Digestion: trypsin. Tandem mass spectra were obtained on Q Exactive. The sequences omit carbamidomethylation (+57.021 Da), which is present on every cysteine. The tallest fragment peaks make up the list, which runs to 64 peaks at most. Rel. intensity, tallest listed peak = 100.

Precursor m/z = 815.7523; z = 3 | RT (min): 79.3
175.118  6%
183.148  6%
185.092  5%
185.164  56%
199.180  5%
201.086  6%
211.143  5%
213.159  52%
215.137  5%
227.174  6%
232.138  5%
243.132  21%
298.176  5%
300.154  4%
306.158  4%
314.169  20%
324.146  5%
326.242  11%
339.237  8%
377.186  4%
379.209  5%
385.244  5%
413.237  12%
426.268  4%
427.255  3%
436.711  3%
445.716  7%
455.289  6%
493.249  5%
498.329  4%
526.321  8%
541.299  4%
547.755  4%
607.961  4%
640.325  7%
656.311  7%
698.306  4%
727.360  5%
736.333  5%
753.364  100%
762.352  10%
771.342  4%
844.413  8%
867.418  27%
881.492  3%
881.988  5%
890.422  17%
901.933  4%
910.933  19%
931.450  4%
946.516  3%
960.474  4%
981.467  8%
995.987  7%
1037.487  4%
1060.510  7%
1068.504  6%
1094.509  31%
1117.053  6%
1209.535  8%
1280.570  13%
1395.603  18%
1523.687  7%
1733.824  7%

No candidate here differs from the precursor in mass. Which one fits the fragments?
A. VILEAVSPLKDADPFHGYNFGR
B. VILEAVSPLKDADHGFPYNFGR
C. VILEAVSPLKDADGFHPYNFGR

C - VILEAVSPLKDADGFHPYNFGR.

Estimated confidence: 0.99
Fragment ions:
- 175.118: y1
- 183.148: PL-CO internal
- 185.092: SP internal
- 185.164: a2
- 199.180: IL-CO internal
- 201.086: EA internal
- 211.143: PL internal
- 213.159: b2
- 215.137: LE-CO internal
- 227.174: IL internal
- 232.138: y2
- 243.132: LE internal
- 298.176: SPL internal
- 300.154: EAV internal
- 314.169: LEA internal
- 326.242: b3
- 339.237: PLK internal
- 377.186: y6++
- 379.209: y3
- 413.237: LEAV internal
- 426.268: SPLK internal
- 427.255: ILEA internal
- 445.716: y7++
- 455.289: b4
- 493.249: y4
- 498.329: a5
- 526.321: b5
- 547.755: y9++
- 640.325: PLKDAD internal
- 656.311: y5
- 698.306: y12++
- 736.333: y6-NH3
- 753.364: y6
- 762.352: y13++
- 867.418: y15++
- 890.422: y7
- 901.933: y16-H2O++
- 910.933: y16++
- 960.474: y17++
- 995.987: y18++
- 1037.487: y8
- 1060.510: y19++
- 1094.509: y9
- 1117.053: y20++
- 1209.535: y10
- 1280.570: y11
- 1395.603: y12
- 1523.687: y13
- 1733.824: y15